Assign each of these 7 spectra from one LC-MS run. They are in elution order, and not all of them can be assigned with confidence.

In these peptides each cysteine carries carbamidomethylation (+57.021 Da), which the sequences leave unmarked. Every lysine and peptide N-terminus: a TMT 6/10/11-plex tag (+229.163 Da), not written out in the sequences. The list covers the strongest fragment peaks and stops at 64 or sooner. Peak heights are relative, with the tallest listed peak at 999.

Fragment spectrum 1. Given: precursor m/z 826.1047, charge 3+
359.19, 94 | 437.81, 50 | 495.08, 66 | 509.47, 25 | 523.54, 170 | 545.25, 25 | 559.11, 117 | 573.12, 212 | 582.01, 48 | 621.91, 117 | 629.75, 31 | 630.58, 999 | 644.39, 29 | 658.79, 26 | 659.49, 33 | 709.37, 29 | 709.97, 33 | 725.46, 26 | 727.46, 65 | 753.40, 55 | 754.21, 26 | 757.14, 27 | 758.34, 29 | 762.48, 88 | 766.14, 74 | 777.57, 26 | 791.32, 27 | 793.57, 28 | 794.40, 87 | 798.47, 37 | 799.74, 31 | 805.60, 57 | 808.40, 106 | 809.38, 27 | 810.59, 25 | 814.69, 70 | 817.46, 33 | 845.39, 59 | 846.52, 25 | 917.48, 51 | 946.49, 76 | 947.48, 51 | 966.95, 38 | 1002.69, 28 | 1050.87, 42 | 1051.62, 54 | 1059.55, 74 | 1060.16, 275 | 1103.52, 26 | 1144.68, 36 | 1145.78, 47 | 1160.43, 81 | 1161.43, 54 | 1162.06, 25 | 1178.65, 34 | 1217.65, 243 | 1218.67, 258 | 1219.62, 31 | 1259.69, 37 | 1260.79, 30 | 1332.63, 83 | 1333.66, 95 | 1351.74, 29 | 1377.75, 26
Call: KGTENGVN[+0.9840]GTLTSNVADSPR (confidence 0.95)
Formula: C97[13C]8H176N28[15N]2O38 | Cleavages seen: 10 of 19 | Protein's organism: Homo sapiens
Peak labels:
  359.19 y3
  545.25 y5
  758.34 y7
  845.39 y8
  946.49 y9
  1217.65 y12
  1332.63 y13
  437.81 b4^2
  523.54 b6^2
  1144.68 b7
  573.12 b7^2
  1259.69 b8
  630.58 b8^2
  709.37 b10^2
  727.46 b3-H2O
  947.48 y9 iso1
  1260.79 b8 iso1

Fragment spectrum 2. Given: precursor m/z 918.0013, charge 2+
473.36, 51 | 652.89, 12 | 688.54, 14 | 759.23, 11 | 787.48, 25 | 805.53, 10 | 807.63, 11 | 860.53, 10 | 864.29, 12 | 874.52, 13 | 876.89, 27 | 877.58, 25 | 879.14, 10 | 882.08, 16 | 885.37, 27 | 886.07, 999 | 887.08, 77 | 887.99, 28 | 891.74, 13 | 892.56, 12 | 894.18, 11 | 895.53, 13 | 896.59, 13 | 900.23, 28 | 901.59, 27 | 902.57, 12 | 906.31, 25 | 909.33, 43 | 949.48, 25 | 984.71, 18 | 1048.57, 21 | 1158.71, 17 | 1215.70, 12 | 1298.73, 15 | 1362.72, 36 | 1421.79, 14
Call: ALNCVVGSQGM[+15.9949]PK (confidence 0.99)
Formula: C72[13C]8H137N19[15N]2O23S2 | Cleavages seen: 5 of 12 | Protein's organism: Homo sapiens | Specificity: one end was not made by the enzyme
Peak labels:
  473.36 y2
  805.53 y5
  949.48 y7
  1048.57 y8
  1215.70 b10
  1362.72 b11

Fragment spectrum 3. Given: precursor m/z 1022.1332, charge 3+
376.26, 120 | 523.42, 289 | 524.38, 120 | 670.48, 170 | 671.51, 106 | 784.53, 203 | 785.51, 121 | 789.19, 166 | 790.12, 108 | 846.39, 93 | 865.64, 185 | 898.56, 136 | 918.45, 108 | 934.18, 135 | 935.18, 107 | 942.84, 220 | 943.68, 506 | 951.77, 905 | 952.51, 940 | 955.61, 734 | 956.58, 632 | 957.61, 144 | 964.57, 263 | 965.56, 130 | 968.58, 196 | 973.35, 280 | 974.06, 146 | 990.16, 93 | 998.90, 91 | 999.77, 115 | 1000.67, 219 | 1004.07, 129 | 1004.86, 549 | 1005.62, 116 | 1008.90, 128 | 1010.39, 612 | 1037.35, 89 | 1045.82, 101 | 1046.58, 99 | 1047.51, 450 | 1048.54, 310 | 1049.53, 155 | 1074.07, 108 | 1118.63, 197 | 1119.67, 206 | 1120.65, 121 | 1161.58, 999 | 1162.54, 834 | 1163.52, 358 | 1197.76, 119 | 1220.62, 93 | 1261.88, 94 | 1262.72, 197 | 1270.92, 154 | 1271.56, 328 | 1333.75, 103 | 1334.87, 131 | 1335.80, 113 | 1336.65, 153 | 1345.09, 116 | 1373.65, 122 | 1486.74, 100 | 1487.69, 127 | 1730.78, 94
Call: NTDDNEENPN[+0.9840]NNENTYGNNFFK selected as M+1 (confidence 0.25); else NTDDNEENPNN[+0.9840]NENTYGNNFFK selected as M+1 (confidence 0.20); else NTDDNEENPNNNENTYGNNFFK selected as M+2 (confidence 0.15); else NTDDNEEN[+0.9840]PNNNENTYGNNFFK selected as M+1 (confidence 0.10)
A deamidated peptide is hard to tell from a heavier isotope of the unmodified one.
Peak labels, assuming the first:
  376.26 y1
  523.42 y2
  670.48 y3
  784.53 y4
  898.56 y5
  955.61 y6
  1118.63 y7
  1333.75 y9
  789.19 y11^2
  846.39 y12^2
  951.77 y14^2
  1008.90 y15^2
  918.45 b6
  1047.51 b7
  1161.58 b8
  1373.65 b10
  1487.69 b11
  1730.78 b13
  973.35 b15^2
  1197.76 b19^2
  964.57 b15-H2O^2
  524.38 y2 iso1
  785.51 y4 iso1
  1048.54 b7 iso1
  1162.54 b8 iso1

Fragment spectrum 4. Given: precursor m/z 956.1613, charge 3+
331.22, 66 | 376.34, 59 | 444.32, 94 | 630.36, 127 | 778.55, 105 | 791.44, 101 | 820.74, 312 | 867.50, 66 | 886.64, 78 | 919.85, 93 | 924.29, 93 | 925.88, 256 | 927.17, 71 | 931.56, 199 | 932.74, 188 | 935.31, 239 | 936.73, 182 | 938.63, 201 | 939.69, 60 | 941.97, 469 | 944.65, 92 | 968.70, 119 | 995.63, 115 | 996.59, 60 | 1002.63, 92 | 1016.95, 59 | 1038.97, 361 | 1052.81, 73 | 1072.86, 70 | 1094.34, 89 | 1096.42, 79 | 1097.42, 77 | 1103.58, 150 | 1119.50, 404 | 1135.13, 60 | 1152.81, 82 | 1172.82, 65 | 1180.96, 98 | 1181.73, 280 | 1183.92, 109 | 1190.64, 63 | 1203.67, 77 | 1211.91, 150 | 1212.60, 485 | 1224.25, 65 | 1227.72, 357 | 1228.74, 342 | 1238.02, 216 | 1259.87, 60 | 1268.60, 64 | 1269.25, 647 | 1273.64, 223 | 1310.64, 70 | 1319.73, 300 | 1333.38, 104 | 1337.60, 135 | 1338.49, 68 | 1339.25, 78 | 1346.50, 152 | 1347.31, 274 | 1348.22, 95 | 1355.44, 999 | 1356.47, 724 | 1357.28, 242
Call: TLGECGFTSQ[+0.9840]TARPQAPATVGLAFR (confidence 0.70); else TLGECGFTSQTARPQ[+0.9840]APATVGLAFR (confidence 0.10)
Same sequence; the site is what is uncertain.
Peak labels, assuming the first:
  931.56 y9
  1002.63 y10
  1227.72 y12
  778.55 y15^2
  886.64 y17^2
  1038.97 y20^2
  1119.50 y21^2
  1183.92 y22^2
  1211.91 y23^2
  1268.60 y24^2
  331.22 b1
  444.32 b2
  630.36 b4
  820.74 b13^2
  968.70 b16^2
  1016.95 b17^2
  1052.81 b18^2
  1152.81 b20^2
  1180.96 b21^2
  1238.02 b22^2
  1273.64 b23^2
  1346.50 b24^2
  376.34 y3-NH3
  1259.87 y24-H2O^2
  1337.60 b24-H2O^2
  1228.74 y12 iso1

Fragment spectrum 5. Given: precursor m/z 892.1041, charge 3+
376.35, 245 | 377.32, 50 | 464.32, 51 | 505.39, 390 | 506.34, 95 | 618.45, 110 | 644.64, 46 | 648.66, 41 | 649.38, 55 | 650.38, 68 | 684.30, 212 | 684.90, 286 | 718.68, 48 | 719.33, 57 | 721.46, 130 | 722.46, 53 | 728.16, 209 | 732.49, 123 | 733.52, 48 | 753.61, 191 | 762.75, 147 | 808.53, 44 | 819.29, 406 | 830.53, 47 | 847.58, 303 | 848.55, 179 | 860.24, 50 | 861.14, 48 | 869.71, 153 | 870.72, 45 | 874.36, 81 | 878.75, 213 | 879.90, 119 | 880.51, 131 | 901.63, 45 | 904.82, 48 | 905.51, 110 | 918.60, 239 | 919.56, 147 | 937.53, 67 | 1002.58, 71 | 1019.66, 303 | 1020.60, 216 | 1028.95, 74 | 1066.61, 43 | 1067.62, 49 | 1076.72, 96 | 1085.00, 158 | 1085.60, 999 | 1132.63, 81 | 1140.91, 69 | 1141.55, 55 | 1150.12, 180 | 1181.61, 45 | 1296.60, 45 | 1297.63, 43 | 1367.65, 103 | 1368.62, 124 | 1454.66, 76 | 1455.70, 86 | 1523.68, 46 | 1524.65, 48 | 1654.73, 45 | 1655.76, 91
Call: YAWASEEDDASSLTADNLEK selected as M+1 (confidence 0.99)
Formula: C110[13C]8H179N25[15N]2O43 | Cleavages seen: 18 of 19 | Protein's organism: Homo sapiens
Peak labels:
  376.35 y1
  505.39 y2
  618.45 y3
  732.49 y4
  847.58 y5
  918.60 y6
  1019.66 y7
  1132.63 y8
  464.32 b2
  650.38 b3
  721.46 b4
  808.53 b5
  937.53 b6
  1066.61 b7
  1181.61 b8
  1296.60 b9
  1367.65 b10
  684.30 b10^2
  1454.66 b11
  728.16 b11^2
  1654.73 b13
  878.75 b14^2
  1085.00 b18^2
  830.53 y5-NH3
  901.63 y6-NH3
  1002.58 y7-NH3
  1523.68 b12-H2O
  819.29 b13-H2O^2
  377.32 y1 iso1
  506.34 y2 iso1
  722.46 b4 iso1
  733.52 y4 iso1
  848.55 y5 iso1
  1020.60 y7 iso1
  1297.63 b9 iso1
  1455.70 b11 iso1

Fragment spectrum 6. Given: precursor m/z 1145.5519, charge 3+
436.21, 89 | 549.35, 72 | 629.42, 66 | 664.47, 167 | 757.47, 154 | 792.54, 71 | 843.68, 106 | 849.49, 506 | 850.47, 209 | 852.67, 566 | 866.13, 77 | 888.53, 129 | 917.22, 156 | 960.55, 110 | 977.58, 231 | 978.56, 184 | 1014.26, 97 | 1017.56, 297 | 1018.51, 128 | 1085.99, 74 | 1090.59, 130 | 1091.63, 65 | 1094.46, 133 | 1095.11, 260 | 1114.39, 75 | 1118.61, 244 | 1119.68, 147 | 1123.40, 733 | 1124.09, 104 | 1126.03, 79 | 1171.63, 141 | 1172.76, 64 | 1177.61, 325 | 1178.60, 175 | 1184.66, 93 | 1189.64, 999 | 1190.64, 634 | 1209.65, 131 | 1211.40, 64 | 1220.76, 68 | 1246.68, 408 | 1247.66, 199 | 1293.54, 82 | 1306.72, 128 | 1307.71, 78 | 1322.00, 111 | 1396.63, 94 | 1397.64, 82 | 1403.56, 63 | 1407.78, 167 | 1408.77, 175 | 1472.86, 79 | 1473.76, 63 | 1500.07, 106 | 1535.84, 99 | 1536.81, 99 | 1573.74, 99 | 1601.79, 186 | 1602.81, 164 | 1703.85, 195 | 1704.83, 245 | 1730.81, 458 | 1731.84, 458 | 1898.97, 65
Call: QSALQMETAGPEEEPAGATESLQGQDLFNR selected as M+1 (confidence 0.98)
Formula: C141[13C]4H230N39[15N]O54S | Cleavages seen: 21 of 29 | Protein's organism: Homo sapiens
Peak labels:
  436.21 y3
  549.35 y4
  664.47 y5
  792.54 y6
  849.49 y7
  977.58 y8
  1090.59 y9
  1177.61 y10
  1306.72 y11
  1407.78 y12
  1535.84 y14
  1703.85 y16
  852.67 y16^2
  917.22 y17^2
  1094.46 y20^2
  1123.40 y21^2
  1403.56 y26^2
  629.42 b4
  757.47 b5
  888.53 b6
  1017.56 b7
  1118.61 b8
  1189.64 b9
  1246.68 b10
  1472.86 b12
  1601.79 b13
  1730.81 b14
  866.13 b14^2
  1898.97 b16
  1014.26 b18^2
  1293.54 b23^2
  1322.00 b24^2
  1500.07 b27^2
  960.55 y8-NH3
  843.68 y16-H2O^2
  1171.63 b9-H2O
  1573.74 b28^2 or a13
  850.47 y7 iso1
  1018.51 b7 iso1
  1091.63 y9 iso1
  1119.68 b8 iso1
  1178.60 y10 iso1
  1190.64 b9 iso1
  1247.66 b10 iso1
  1307.71 y11 iso1
  1408.77 y12 iso1
  1473.76 b12 iso1
  1536.81 y14 iso1
  1602.81 b13 iso1
  1704.83 y16 iso1
  1731.84 b14 iso1

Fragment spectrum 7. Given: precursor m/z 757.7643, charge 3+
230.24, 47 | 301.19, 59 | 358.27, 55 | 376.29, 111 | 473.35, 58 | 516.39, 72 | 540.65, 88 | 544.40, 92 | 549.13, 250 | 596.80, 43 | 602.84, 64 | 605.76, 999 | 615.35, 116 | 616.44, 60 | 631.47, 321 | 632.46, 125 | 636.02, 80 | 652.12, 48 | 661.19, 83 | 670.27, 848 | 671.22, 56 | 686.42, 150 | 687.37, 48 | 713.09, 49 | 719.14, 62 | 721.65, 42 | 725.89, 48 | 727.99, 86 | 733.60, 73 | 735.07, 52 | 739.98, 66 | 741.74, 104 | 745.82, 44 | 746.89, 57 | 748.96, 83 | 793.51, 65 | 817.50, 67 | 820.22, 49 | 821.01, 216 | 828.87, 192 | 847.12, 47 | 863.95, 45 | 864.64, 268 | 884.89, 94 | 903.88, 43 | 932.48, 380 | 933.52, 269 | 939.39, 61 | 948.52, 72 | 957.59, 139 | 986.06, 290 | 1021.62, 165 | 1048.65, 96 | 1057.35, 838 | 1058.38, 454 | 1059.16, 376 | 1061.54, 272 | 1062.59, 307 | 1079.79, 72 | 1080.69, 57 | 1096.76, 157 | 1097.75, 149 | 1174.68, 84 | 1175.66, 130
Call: AGWAAMDEIPVLRPSAK selected as M+1 (confidence 0.99)
Formula: C97[13C]8H170N24[15N]2O27S | Cleavages seen: 10 of 16 | Protein's organism: Homo sapiens
Peak labels:
  376.29 y1
  631.47 y4
  1096.76 y8
  549.13 y8^2
  605.76 y9^2
  670.27 y10^2
  828.87 y13^2
  863.95 y14^2
  301.19 b1
  544.40 b3
  615.35 b4
  686.42 b5
  817.50 b6
  932.48 b7
  1061.54 b8
  1174.68 b9
  661.19 y10-H2O^2
  733.60 b12-H2O^2
  616.44 b4 iso1
  632.46 y4 iso1
  687.37 b5 iso1
  933.52 b7 iso1

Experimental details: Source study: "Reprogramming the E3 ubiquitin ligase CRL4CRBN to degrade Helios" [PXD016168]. Origin (species): Homo sapiens. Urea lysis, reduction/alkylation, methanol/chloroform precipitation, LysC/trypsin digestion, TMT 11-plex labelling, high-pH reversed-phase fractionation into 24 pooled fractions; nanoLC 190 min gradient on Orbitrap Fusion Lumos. The sample: run type: fraction series; strain: Jurkat; material: cells; health: T-cell acute lymphoblastic leukemia cell line; time: 4 hours; tmt channels: vehicle (DMSO) x3, ALV1 1 µM, ALV2 1 µM; fraction: 10. Protease used: trypsin. Peptides were fragmented with CID and the spectra were recorded on Orbitrap Fusion Lumos. The fragment scans are low resolution (about ±0.5 m/z).